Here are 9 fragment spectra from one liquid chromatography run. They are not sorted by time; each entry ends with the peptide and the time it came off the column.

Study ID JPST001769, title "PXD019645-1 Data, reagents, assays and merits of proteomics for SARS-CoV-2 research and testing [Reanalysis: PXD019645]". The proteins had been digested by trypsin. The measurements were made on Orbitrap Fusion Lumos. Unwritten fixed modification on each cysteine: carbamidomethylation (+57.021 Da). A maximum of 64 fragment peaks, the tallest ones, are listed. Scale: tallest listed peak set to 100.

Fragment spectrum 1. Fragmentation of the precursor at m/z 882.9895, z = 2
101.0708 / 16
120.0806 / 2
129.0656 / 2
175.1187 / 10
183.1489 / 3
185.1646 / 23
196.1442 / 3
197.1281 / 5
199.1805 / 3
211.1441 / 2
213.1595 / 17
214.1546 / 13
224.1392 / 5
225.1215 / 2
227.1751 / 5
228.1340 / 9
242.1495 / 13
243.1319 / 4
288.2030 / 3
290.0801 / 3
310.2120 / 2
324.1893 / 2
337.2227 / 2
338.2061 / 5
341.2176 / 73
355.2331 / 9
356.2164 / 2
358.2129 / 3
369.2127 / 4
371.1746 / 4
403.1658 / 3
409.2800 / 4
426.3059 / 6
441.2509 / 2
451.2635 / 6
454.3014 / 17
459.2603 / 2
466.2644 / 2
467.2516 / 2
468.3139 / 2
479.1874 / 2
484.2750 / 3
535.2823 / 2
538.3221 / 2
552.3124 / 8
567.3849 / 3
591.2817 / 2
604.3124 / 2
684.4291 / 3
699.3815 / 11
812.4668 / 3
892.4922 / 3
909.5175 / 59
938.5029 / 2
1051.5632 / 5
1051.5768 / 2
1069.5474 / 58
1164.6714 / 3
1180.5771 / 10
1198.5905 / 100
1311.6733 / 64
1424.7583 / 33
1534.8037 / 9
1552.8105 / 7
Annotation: [(1198.5905, "y9"), (341.2176, "b3"), (1311.6733, "y10"), (909.5175, "y7"), (1069.5474, "y8"), (1424.7583, "y11"), (185.1646, "a2"), (454.3014, "b4"), (213.1595, "b2"), (101.0708, "imm(Q)"), (242.1495, "internal QL"), (214.1546, "internal QL-28"), (699.3815, "y5"), (1180.5771, "y9-18"), (175.1187, "y1"), (1534.8037, "y12-18"), (228.1340, "internal VQ"), (355.2331, "internal QLI"), (552.3124, "y4"), (1552.8105, "y12"), (451.2635, "y3"), (426.3059, "a4"), (338.2061, "internal LIE-18"), (227.1751, "internal LI"), (243.1319, "internal IE"), (371.1746, "internal CPI"), (892.4922, "y7-17"), (183.1489, "internal PI-28"), (290.0801, "internal EC"), (567.3849, "b5"), (288.2030, "y2"), (199.1805, "internal LI-28"), (403.1658, "internal IEC"), (812.4668, "y6"), (484.2750, "internal QLIE"), (358.2129, "internal PIF"), (459.2603, "internal PIFT"), (211.1441, "internal PI"), (591.2817, "y9-17^2"), (535.2823, "y8^2"), (356.2164, "internal LIE"), (324.1893, "b3-17"), (120.0806, "imm(F)"), (225.1215, "internal IE-18")]
What it could be: {"LVQLIECPIFTYLR": "high"}
tR = 16.4 min

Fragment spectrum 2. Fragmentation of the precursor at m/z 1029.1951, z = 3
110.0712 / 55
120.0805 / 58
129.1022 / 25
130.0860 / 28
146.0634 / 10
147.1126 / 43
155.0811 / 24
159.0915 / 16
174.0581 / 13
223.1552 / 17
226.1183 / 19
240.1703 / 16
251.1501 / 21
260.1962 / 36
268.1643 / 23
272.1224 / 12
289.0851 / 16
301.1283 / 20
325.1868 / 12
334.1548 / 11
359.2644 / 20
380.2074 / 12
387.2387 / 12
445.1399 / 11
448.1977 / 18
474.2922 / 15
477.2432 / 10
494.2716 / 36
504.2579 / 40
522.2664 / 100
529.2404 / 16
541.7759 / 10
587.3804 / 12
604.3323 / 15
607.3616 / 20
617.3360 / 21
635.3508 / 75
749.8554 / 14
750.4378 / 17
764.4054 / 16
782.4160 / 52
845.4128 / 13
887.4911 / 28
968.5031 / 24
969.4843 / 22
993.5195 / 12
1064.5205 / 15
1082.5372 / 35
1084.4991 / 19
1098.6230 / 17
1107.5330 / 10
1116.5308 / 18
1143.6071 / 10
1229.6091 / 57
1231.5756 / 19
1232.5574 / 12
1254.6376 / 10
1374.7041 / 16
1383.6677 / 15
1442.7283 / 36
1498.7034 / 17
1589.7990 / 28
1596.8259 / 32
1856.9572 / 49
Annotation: [(522.2664, "b5"), (635.3508, "b6"), (120.0805, "imm(F)"), (1229.6091, "b10"), (110.0712, "imm(H)"), (782.4160, "b7"), (1856.9572, "y16"), (147.1126, "y1"), (504.2579, "b5-18"), (1442.7283, "y12"), (260.1962, "y2"), (494.2716, "a5"), (1082.5372, "b9"), (1589.7990, "y13"), (887.4911, "y7"), (130.0860, "y1-17"), (129.1022, "y1-18"), (155.0811, "internal PG"), (968.5031, "b8"), (268.1643, "internal PGI"), (251.1501, "internal LH"), (617.3360, "b6-18"), (301.1283, "internal WN"), (359.2644, "y3"), (448.1977, "internal FWN"), (223.1552, "internal LH-28"), (750.4378, "y6"), (529.2404, "internal HYLD"), (764.4054, "b7-18"), (159.0915, "imm(W)"), (1064.5205, "b9-18"), (474.2922, "y4"), (1383.6677, "b12"), (272.1224, "b3"), (993.5195, "y17-18^2"), (587.3804, "y5"), (334.1548, "internal FW"), (1143.6071, "y9"), (541.7759, "b9^2"), (1254.6376, "y10-17")]
What it could be: {"EAALHIFWNFPGIFGNQQQHYLDVIK": "high"}
tR = 16.2 min

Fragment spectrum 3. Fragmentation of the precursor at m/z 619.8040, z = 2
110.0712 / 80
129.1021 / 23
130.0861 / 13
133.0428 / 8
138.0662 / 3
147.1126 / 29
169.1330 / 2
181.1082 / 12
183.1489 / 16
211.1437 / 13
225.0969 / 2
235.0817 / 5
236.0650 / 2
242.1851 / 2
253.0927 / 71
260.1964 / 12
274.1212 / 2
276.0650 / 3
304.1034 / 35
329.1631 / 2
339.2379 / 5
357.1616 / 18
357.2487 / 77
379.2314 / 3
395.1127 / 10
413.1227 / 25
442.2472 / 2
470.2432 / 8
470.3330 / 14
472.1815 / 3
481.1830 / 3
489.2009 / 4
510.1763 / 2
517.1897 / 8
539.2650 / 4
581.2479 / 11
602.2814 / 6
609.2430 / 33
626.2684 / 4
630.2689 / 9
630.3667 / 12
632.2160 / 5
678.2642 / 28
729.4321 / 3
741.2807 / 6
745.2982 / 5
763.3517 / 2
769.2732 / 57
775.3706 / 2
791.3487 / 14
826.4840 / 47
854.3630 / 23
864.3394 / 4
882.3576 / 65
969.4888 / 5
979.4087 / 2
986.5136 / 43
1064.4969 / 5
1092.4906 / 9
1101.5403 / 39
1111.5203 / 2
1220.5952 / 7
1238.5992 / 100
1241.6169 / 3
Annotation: [(1238.5992, "precursor"), (110.0712, "imm(H)"), (357.2487, "y3"), (253.0927, "b2"), (882.3576, "b7"), (769.2732, "b6"), (826.4840, "y7"), (986.5136, "y8"), (1101.5403, "y9"), (609.2430, "b5"), (147.1126, "y1"), (413.1227, "b3"), (129.1021, "y1-18"), (854.3630, "a7"), (183.1489, "internal LP-28"), (470.3330, "y4"), (211.1437, "internal LP"), (130.0861, "y1-17"), (630.3667, "y5"), (260.1964, "y2"), (581.2479, "a5"), (395.1127, "b3-18"), (1092.4906, "b9"), (133.0428, "imm(C(cam))"), (517.1897, "internal CPVC"), (470.2432, "internal PVCL"), (741.2807, "a6"), (235.0817, "b2-18"), (1064.4969, "a9"), (339.2379, "y3-18"), (969.4888, "y8-17"), (864.3394, "b7-18"), (472.1815, "internal DCPV"), (276.0650, "internal DC"), (729.4321, "y6"), (510.1763, "b4"), (225.0969, "a2"), (274.1212, "internal CL"), (242.1851, "y2-18"), (979.4087, "b8")]
What it could be: {"HDCPVCLPLK": "high"}
tR = 7.8 min

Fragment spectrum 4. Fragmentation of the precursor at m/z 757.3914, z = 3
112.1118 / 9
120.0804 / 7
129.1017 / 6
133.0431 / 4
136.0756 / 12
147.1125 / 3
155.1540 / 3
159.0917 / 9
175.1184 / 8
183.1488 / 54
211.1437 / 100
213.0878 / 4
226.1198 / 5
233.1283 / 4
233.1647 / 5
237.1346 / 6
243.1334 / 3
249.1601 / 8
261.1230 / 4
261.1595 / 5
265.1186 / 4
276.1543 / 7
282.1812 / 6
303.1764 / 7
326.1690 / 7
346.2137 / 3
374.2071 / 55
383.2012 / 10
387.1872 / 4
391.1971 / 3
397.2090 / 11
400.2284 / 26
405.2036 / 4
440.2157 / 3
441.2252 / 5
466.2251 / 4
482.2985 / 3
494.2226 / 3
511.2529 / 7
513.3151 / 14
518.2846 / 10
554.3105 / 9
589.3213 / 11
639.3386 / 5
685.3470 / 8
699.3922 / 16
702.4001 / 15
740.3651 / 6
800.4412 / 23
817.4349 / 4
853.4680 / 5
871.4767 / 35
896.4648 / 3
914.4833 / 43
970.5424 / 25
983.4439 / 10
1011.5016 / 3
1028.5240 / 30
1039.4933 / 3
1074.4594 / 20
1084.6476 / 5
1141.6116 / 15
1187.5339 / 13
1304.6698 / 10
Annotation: [(871.4767, "y7"), (400.2284, "y3"), (970.5424, "y8"), (800.4412, "y6"), (1074.4594, "b9"), (699.3922, "y5"), (513.3151, "y4"), (1187.5339, "b10"), (383.2012, "y3-17"), (554.3105, "b5"), (159.0917, "imm(W)"), (685.3470, "b6"), (175.1184, "y1"), (303.1764, "y2"), (120.0804, "imm(F)"), (237.1346, "b2"), (441.2252, "b4"), (853.4680, "y7-18"), (133.0431, "imm(C(cam))"), (391.1971, "b7-18^2")]
What it could be: {"VHGFLMNDCLLVATWLPQR": "high"}
tR = 15.6 min

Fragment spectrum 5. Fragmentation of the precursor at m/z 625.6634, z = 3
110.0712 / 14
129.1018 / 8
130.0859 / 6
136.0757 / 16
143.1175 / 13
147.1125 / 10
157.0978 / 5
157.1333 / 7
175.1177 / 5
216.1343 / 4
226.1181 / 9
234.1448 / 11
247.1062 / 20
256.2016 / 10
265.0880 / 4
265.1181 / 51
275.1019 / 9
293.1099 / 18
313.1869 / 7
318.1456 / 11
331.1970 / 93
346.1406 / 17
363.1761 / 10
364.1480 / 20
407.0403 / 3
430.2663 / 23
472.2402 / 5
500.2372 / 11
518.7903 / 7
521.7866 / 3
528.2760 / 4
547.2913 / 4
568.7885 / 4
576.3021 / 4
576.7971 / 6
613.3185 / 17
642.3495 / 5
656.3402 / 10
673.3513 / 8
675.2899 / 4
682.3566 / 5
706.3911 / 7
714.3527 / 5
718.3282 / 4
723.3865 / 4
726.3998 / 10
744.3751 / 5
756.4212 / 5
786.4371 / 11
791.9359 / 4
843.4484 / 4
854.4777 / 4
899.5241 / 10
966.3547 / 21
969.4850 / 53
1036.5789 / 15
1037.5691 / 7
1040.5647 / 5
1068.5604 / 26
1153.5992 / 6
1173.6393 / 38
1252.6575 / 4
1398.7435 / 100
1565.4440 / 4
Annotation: [(1398.7435, "y12"), (331.1970, "y3"), (265.1181, "a2"), (1173.6393, "y10"), (430.2663, "y4"), (364.1480, "b3"), (293.1099, "b2"), (346.1406, "b3-18"), (613.3185, "internal PQHHL"), (136.0757, "imm(Y)"), (1036.5789, "y9"), (110.0712, "imm(H)"), (500.2372, "internal PQHH"), (234.1448, "y2"), (786.4371, "y7"), (899.5241, "y8"), (147.1125, "y1"), (363.1761, "internal PQH"), (726.3998, "internal PQHHLI"), (226.1181, "internal PQ"), (275.1019, "b2-18"), (673.3513, "y6"), (129.1018, "y1-18"), (518.7903, "y9^2"), (313.1869, "y3-18"), (130.0859, "y1-17"), (756.4212, "y13^2"), (642.3495, "y11-18^2"), (714.3527, "b12-18^2"), (157.0978, "y3-18^2"), (791.9359, "y14^2"), (216.1343, "y2-18")]
What it could be: {"EYALPQHHLIQDVPSK": "high"}
tR = 7.6 min

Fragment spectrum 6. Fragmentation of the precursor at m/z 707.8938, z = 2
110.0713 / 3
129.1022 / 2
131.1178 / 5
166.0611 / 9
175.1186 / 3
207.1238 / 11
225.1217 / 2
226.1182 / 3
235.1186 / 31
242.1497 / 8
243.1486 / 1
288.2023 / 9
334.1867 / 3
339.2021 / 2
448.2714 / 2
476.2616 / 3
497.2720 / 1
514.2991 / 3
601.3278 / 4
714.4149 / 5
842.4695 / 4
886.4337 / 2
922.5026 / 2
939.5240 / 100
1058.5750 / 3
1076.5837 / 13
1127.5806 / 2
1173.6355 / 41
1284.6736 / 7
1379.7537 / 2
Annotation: [(939.5240, "y8"), (1173.6355, "y10"), (235.1186, "internal PH"), (1076.5837, "y9"), (207.1238, "internal PH-28"), (288.2023, "y2"), (242.1497, "b2"), (1284.6736, "y11-17"), (714.4149, "y6"), (842.4695, "y7"), (601.3278, "y5"), (1058.5750, "y9-18"), (476.2616, "b4"), (175.1186, "y1"), (514.2991, "y4"), (110.0713, "imm(H)"), (226.1182, "internal QP"), (225.1217, "b2-17"), (1127.5806, "b10"), (339.2021, "b3"), (922.5026, "y8-17"), (497.2720, "y4-17")]
What it could be: {"LQPHPQLSPEIR": "high"}
tR = 6.8 min

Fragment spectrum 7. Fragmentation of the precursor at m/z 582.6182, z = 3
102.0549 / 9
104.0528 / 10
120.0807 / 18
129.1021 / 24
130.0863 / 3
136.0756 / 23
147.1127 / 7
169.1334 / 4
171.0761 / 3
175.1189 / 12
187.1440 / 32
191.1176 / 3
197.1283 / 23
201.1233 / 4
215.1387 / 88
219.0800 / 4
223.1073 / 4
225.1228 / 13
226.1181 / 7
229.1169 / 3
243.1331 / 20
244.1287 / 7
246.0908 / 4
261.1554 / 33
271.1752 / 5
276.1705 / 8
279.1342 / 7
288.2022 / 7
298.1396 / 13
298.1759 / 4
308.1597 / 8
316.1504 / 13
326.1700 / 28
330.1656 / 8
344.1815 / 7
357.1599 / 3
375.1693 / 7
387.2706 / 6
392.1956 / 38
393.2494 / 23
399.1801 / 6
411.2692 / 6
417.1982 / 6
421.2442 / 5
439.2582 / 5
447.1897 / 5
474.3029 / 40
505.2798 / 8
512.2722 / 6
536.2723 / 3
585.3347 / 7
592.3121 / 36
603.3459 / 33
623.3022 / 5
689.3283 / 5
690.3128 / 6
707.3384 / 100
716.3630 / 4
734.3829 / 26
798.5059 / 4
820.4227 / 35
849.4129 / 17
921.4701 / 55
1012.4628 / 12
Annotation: [(474.3029, "y4"), (603.3459, "y5"), (136.0756, "imm(Y)"), (120.0807, "imm(F)"), (849.4129, "y7"), (298.1396, "internal ESV-18"), (316.1504, "internal ESV"), (1012.4628, "b8"), (175.1189, "y1"), (104.0528, "imm(M)"), (102.0549, "imm(E)"), (276.1705, "b2"), (288.2022, "y2"), (585.3347, "y5-18"), (387.2706, "y3"), (271.1752, "y2-17"), (447.1897, "internal MESV"), (716.3630, "b6-18")]
What it could be: {"FKLEESYDMESVLR": "high"}
tR = 11.6 min

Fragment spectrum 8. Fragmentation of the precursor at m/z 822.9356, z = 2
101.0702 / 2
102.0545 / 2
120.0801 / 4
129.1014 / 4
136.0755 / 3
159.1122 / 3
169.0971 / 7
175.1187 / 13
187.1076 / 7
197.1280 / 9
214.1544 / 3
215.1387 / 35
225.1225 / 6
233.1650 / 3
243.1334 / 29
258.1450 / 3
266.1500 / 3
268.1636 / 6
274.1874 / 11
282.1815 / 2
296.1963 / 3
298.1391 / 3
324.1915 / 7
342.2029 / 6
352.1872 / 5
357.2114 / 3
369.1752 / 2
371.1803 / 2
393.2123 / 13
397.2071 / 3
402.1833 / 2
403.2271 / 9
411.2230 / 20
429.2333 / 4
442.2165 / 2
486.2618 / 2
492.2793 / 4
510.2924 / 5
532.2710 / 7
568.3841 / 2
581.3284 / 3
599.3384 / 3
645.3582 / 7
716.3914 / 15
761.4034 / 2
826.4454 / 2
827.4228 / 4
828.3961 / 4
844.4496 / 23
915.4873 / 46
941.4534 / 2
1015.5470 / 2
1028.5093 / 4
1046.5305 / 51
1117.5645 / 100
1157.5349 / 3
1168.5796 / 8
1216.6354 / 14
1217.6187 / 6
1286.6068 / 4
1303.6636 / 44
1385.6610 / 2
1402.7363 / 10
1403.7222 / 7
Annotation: [(1117.5645, "y10"), (1046.5305, "y9"), (915.4873, "y8"), (1303.6636, "y12"), (215.1387, "a2"), (243.1334, "b2"), (844.4496, "y7"), (411.2230, "b4-18"), (716.3914, "y6"), (1216.6354, "y11"), (175.1187, "y1"), (274.1874, "y2"), (1402.7363, "y13"), (403.2271, "y3"), (645.3582, "y5"), (169.0971, "internal VS-18"), (187.1076, "internal VS"), (532.2710, "y4"), (324.1915, "b3-18"), (225.1225, "b2-18"), (342.2029, "b3"), (510.2924, "b5-18"), (429.2333, "b4"), (827.4228, "y7-17"), (1028.5093, "y9-18"), (258.1450, "internal SVA"), (581.3284, "b6-18"), (599.3384, "b6"), (357.2114, "internal VSVA"), (159.1122, "internal VS-28"), (102.0545, "a1"), (826.4454, "y7-18"), (101.0702, "imm(Q)")]
What it could be: {"EIVSVAMAQALEEVR": "high"}
tR = 14.7 min

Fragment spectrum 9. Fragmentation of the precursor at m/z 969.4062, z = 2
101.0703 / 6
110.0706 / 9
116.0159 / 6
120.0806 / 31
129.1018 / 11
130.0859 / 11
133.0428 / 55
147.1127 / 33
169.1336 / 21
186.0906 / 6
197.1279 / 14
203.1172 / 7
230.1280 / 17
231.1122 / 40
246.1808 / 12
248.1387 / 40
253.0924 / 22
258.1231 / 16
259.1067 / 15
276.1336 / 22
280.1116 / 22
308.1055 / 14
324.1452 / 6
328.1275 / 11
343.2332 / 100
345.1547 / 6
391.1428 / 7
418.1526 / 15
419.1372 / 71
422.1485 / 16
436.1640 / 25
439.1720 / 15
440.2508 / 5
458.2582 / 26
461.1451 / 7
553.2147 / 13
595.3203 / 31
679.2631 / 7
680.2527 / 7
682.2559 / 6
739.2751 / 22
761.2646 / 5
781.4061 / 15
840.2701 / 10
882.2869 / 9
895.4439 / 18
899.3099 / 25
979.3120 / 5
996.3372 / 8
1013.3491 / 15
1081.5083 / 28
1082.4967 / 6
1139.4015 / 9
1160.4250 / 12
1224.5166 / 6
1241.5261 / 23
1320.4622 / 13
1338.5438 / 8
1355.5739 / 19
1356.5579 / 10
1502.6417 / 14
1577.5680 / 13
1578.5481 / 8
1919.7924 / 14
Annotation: [(343.2332, "y3"), (419.1372, "b3-17"), (133.0428, "imm(C(cam))"), (248.1387, "a2"), (147.1127, "y1"), (120.0806, "imm(F)"), (595.3203, "y5"), (1081.5083, "y9"), (458.2582, "y4"), (436.1640, "b3"), (1241.5261, "y10"), (276.1336, "b2"), (253.0924, "internal HD"), (280.1116, "internal FC-28"), (169.1336, "internal PV-28"), (1355.5739, "y11"), (895.4439, "y7"), (258.1231, "b2-18"), (422.1485, "internal CFN"), (781.4061, "y6"), (418.1526, "b3-18"), (259.1067, "b2-17"), (439.1720, "internal WHD"), (197.1279, "internal PV"), (308.1055, "internal FC"), (1502.6417, "y12"), (1577.5680, "b12-18"), (553.2147, "internal NWHD"), (246.1808, "y2"), (129.1018, "y1-18"), (130.0859, "y1-17"), (840.2701, "b6-17"), (110.0706, "imm(H)"), (1139.4015, "b9-18"), (1578.5481, "b12-17"), (1338.5438, "y11-17"), (461.1451, "internal NCGE"), (680.2527, "b5-17"), (679.2631, "b5-18"), (1224.5166, "y10-17"), (324.1452, "internal WH"), (101.0703, "a1"), (440.2508, "y4-18")]
What it could be: {"QFCFNCGENWHDPVK": "high"}
tR = 9.4 min